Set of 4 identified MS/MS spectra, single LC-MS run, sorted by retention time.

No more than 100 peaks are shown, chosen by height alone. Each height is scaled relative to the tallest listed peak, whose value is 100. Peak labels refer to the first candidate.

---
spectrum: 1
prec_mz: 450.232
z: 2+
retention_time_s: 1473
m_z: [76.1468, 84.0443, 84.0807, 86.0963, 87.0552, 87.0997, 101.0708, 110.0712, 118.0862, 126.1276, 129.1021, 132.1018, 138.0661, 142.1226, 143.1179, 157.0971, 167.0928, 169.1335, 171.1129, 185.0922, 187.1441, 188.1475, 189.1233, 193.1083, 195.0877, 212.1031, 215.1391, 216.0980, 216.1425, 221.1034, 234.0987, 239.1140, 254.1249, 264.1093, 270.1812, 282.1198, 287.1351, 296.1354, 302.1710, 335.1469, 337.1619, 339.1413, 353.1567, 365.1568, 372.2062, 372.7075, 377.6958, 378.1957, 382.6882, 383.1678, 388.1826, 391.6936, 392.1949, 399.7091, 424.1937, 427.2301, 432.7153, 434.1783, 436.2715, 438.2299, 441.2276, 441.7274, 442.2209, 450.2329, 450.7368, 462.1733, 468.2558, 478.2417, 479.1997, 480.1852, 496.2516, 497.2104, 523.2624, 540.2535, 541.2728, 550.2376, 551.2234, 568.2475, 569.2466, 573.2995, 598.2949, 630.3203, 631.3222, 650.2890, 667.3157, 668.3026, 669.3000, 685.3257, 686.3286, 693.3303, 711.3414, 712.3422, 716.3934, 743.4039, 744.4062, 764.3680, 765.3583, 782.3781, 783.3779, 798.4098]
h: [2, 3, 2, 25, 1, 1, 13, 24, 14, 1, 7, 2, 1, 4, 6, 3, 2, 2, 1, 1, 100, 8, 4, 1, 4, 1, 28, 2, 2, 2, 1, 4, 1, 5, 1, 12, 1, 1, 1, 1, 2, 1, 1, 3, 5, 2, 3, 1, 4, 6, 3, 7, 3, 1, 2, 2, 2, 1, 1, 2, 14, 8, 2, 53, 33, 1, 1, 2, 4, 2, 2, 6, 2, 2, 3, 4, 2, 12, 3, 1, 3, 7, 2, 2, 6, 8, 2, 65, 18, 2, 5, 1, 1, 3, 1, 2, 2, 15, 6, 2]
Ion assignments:
118.0862  y1
189.1233  y2
541.2728  y5
598.2949  y6
685.3257  y7
798.4098  y8
399.7091  y8++
215.1391  b2
302.1710  b3
496.2516  b5
711.3414  b7
782.3781  b8
391.6936  b8++
171.1129  y2-H2O
523.2624  y5-H2O
667.3157  y7-H2O
668.3026  y7-NH3
478.2417  b5-H2O
693.3303  b7-H2O
764.3680  b8-H2O
765.3583  b8-NH3
382.6882  b8-H2O++
187.1441  a2
468.2558  a5
441.2276  precursor-H2O++
450.2329  precursor++
167.0928  internal GH-CO
195.0877  internal GH
216.0980  internal TN
221.1034  internal HT-H2O
239.1140  internal HT
264.1093  internal SGH-H2O
282.1198  internal SGH
287.1351  internal TNA
296.1354  internal GHT
335.1469  internal HTN-H2O
353.1567  internal HTN
383.1678  internal SGHT
424.1937  internal HTNA
86.0963  imm L/I
87.0552  imm N
110.0712  imm H
87.0997  imm L/I iso1
188.1475  a2 iso1
216.1425  b2 iso1
392.1949  b8++ iso1
441.7274  precursor-H2O++ iso1
450.7368  precursor++ iso1
669.3000  y7-NH3 iso1
686.3286  y7 iso1
712.3422  b7 iso1
783.3779  b8 iso1
Peptide candidates:
1) TLSGHTNAV (99%)
Explained intensity: 79% | Cleavages seen: 7 of 8 | Source protein: Pleiotropic regulator 1 (PLRG1, O43660) | Precursor neutral mass: 898.449 Da

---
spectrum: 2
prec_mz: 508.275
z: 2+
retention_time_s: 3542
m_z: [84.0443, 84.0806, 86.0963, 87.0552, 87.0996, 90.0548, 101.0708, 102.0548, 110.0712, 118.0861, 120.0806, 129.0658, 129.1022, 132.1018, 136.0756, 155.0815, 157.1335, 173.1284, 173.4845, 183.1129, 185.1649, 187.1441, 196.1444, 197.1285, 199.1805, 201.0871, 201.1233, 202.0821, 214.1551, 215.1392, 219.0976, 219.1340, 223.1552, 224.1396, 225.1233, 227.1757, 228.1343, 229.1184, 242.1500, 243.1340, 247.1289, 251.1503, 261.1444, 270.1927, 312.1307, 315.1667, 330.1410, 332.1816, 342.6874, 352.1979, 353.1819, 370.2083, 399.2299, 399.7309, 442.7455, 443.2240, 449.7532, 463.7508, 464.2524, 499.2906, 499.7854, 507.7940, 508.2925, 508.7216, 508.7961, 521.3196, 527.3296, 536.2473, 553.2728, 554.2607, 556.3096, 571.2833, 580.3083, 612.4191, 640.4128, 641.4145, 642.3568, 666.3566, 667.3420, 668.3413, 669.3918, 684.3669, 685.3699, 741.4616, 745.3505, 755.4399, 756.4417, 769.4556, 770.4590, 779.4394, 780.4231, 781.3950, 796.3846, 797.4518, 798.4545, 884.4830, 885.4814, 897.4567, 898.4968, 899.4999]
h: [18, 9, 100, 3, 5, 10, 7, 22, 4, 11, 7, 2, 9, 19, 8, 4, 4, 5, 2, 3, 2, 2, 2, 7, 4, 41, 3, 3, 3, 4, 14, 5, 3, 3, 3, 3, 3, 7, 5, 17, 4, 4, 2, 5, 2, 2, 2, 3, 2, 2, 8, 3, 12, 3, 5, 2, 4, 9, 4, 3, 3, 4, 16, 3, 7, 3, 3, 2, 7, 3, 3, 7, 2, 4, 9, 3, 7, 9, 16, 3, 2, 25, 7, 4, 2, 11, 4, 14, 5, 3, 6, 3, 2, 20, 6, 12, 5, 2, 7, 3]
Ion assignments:
90.0548  y1
219.0976  y2
332.1816  y3
242.1500  b2
370.2083  b3
571.2833  b5
684.3669  b6
797.4518  b7
201.0871  y2-H2O
224.1396  b2-H2O
225.1233  b2-NH3
352.1979  b3-H2O
353.1819  b3-NH3
553.2728  b5-H2O
554.2607  b5-NH3
666.3566  b6-H2O
667.3420  b6-NH3
779.4394  b7-H2O
780.4231  b7-NH3
101.0708  a1
214.1551  a2
769.4556  a7
199.1805  internal II-CO
202.0821  internal SN
215.1392  internal IE-CO
227.1757  internal II
228.1343  internal NI
243.1340  internal IE
312.1307  internal QSN-H2O
315.1667  internal SNI
330.1410  internal QSN
443.2240  internal LQSN
84.0443  imm E-H2O
86.0963  imm L/I
87.0552  imm N
102.0548  imm E
87.0996  imm L/I iso1
668.3413  b6-NH3 iso1
685.3699  b6 iso1
770.4590  a7 iso1
798.4545  b7 iso1
Peptide candidates:
1) QLQSNIIEA (99%)
Explained intensity: 58% | Cleavages seen: 6 of 8 | Source protein: Translation initiation factor eIF2B subunit beta (EIF2B2, P49770) | Precursor neutral mass: 1014.535 Da

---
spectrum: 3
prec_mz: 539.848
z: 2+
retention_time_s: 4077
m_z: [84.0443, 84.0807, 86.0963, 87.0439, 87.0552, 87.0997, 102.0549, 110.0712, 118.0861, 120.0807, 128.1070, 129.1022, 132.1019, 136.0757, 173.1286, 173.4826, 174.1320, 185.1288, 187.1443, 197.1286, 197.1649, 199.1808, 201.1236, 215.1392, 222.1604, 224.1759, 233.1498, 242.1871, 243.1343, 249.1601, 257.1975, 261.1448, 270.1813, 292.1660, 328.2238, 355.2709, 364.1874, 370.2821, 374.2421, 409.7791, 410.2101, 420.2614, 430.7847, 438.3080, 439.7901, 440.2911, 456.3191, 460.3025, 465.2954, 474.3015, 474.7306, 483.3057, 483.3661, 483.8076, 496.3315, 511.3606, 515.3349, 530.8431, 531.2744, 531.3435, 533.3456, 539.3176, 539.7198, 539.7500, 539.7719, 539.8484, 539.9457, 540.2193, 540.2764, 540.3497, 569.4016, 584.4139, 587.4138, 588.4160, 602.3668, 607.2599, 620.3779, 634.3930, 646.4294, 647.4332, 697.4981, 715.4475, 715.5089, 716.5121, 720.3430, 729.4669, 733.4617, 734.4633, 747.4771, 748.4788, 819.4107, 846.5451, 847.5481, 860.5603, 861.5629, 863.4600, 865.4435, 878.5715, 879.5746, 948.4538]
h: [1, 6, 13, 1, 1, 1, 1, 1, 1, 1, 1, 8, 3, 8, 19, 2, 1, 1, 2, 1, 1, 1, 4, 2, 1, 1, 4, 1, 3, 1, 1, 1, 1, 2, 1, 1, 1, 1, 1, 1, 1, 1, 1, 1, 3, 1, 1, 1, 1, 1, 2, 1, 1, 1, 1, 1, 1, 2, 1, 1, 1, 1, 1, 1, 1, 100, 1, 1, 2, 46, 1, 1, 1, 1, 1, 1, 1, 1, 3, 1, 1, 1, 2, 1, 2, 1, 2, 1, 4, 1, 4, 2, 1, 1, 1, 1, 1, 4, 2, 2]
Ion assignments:
132.1019  y1
233.1498  y2
587.4138  y5
715.5089  y6
878.5715  y7
439.7901  y7++
496.3315  y8++
201.1236  b2
364.1874  b3
620.3779  b5
733.4617  b6
846.5451  b7
474.3015  b8++
215.1392  y2-H2O
328.2238  y3-H2O
569.4016  y5-H2O
697.4981  y6-H2O
860.5603  y7-H2O
430.7847  y7-H2O++
602.3668  b5-H2O
715.4475  b6-H2O
465.2954  b8-H2O++
173.1286  a2
530.8431  precursor-H2O++
539.8484  precursor++
242.1871  internal KL
257.1975  internal KK
292.1660  internal YK
355.2709  internal KLL
370.2821  internal KKL
420.2614  internal YKK
456.3191  internal KLLT
483.3661  internal KKLL
533.3456  internal LYKK
84.0807  imm K-NH3
86.0963  imm L/I
136.0757  imm Y
87.0997  imm L/I iso1
174.1320  a2 iso1
440.2911  y7++ iso1
531.3435  precursor-H2O++ iso1
588.4160  y5 iso1
716.5121  y6 iso1
734.4633  b6 iso1
847.5481  b7 iso1
861.5629  y7-H2O iso1
879.5746  y7 iso1
Peptide candidates:
1) SLYKKLLTL (99%)
Explained intensity: 65% | Cleavages seen: 8 of 8 | Source protein: Cytochrome b-245 chaperone 1 (CYBC1, Q9BQA9) | Precursor neutral mass: 1077.681 Da
Probable second peptide in the scan: KM[Oxidation]AEMLVEL, charge 2, m/z 540.28; its peaks: y2 261.1448, b5 607.2599, b6 720.3430, b7 819.4107, b8 948.4538

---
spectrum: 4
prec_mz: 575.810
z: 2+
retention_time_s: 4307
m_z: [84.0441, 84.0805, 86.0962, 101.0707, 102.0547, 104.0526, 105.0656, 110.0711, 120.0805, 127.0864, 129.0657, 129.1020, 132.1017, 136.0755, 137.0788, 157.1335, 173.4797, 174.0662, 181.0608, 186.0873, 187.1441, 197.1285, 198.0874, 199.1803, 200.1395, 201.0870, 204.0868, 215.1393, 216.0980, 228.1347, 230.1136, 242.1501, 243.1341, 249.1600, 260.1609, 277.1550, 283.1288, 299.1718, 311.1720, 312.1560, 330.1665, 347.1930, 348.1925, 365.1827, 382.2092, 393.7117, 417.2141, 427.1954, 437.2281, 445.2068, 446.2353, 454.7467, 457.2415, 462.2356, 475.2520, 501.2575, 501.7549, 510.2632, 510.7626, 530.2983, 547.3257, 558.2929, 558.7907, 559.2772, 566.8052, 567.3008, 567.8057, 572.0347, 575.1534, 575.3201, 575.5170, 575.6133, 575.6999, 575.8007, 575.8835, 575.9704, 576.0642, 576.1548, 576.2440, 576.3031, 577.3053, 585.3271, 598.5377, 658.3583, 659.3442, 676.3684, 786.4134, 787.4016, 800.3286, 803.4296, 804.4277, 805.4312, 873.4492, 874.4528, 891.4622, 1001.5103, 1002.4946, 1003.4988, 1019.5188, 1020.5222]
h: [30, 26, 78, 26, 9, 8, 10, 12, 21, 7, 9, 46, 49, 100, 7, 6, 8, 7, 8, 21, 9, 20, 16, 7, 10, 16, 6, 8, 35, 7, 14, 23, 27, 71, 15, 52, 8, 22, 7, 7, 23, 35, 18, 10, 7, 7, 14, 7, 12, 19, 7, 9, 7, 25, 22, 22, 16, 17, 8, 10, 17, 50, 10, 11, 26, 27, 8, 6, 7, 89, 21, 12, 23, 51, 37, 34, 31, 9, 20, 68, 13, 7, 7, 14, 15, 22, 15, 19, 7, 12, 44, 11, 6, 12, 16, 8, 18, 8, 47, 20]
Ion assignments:
132.1017  y1
260.1609  y2
347.1930  y3
475.2520  y4
803.4296  y7
277.1550  b2
462.2356  b4
676.3684  b6
804.4277  b7
891.4622  b8
1019.5188  b9
242.1501  y2-H2O
243.1341  y2-NH3
330.1665  y3-NH3
457.2415  y4-H2O
559.2772  y5-NH3
445.2068  b4-NH3
558.2929  b5-NH3
658.3583  b6-H2O
659.3442  b6-NH3
786.4134  b7-H2O
787.4016  b7-NH3
873.4492  b8-H2O
1001.5103  b9-H2O
1002.4946  b9-NH3
249.1600  a2
566.8052  precursor-H2O++
567.3008  precursor-NH3++
186.0873  internal AN
187.1441  internal LT-CO
197.1285  internal LT-H2O
198.0874  internal QS-H2O
200.1395  internal NL-CO
215.1393  internal LT
216.0980  internal QS
228.1347  internal NL
230.1136  internal TQ
299.1718  internal LAN
84.0441  imm Q-NH3
86.0962  imm L/I
101.0707  imm Q
136.0755  imm Y
137.0788  imm Y iso1
567.8057  precursor-NH3++ iso1
805.4312  b7 iso1
1003.4988  b9-NH3 iso1
1020.5222  b9 iso1
Peptide candidates:
1) YLANLTQSQI (99%)
Explained intensity: 57% | Cleavages seen: 7 of 9 | Source protein: Eukaryotic translation initiation factor 3 subunit F (EIF3F, O00303) | Precursor neutral mass: 1149.605 Da

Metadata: The sample was obtained from Homo sapiens. Recorded for this sample: run type: fraction series; strain: SK-N-MC expressing HLA-A*02:01; material: cells; health: Ewing sarcoma; treatment: interferon gamma; dose: 100 IU/mL; time: 24 h; extract: HLA class I peptides (bb7.2 immunoprecipitation); fraction: 9. The workflow contained no protease digestion step. Fragmentation was carried out by HCD, with Orbitrap Fusion as the instrument.